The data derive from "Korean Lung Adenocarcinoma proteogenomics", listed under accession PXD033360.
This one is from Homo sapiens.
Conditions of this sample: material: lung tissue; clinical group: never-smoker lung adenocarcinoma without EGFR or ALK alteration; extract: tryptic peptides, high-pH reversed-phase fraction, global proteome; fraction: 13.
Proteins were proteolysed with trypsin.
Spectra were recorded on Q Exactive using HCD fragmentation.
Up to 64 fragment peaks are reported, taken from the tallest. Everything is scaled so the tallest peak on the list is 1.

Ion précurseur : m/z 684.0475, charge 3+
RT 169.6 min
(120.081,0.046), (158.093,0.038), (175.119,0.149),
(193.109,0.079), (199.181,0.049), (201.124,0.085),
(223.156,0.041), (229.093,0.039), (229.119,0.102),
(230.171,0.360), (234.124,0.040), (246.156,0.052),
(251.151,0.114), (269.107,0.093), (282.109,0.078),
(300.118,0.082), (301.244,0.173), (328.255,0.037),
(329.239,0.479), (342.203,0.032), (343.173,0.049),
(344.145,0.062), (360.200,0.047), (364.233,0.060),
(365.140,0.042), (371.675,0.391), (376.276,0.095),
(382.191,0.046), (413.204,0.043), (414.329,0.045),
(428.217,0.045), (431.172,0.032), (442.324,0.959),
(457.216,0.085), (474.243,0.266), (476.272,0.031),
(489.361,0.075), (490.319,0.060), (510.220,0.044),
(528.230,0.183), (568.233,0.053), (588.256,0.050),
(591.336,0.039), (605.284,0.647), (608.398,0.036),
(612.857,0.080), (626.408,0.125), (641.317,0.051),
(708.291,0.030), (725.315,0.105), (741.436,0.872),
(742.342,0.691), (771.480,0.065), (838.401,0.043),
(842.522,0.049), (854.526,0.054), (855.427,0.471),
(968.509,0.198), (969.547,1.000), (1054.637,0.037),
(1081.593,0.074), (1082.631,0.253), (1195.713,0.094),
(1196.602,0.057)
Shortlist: {"[TMT6plex]-VLPSDLDLLLHMNNAR": "99%"}
Molecular formula: C87[13C]4H153N24[15N]O26S; Calculated mass: 2049.1244 Da; Mass error: -1.8 ppm; Cleavages seen: 14 of 15; Taxon: Homo sapiens; Stretches of unproven order: P3-S4
Peak assignments:
| m/z | ion |
|---|---|
| 158.093 | y1-NH3 |
| 175.119 | y1 |
| 201.124 | internal DL-CO |
| 223.156 | internal LH-CO |
| 229.093 | internal NN |
| 229.119 | internal DL |
| 230.171 | intact tag |
| 246.156 | y2 |
| 251.151 | internal LH |
| 269.107 | internal HM |
| 282.109 | internal PSD-H2O |
| 300.118 | internal PSD |
| 301.244 | a1 |
| 329.239 | b1 |
| 342.203 | internal LDL |
| 343.173 | y3-NH3 |
| 344.145 | internal DLD |
| 360.200 | y3 |
| 364.233 | internal LLH |
| 371.675 | y6^2 |
| 382.191 | internal LHM |
| 413.204 | internal LPSD |
| 414.329 | a2 |
| 428.217 | y7^2 |
| 431.172 | internal MNNA |
| 442.324 | b2 |
| 457.216 | y4-NH3 |
| 474.243 | y4 |
| 528.230 | internal PSDLD |
| 588.256 | y5-NH3 |
| 605.284 | y5 |
| 608.398 | b4-H2O |
| 626.408 | b4 |
| 641.317 | internal PSDLDL |
| 725.315 | y6-NH3 |
| 741.436 | b5 |
| 742.342 | y6 |
| 838.401 | y7-NH3 |
| 854.526 | b6 |
| 855.427 | y7 |
| 968.509 | y8 |
| 969.547 | b7 |
| 1054.637 | a8 |
| 1081.593 | y9 |
| 1082.631 | b8 |
| 1195.713 | b9 |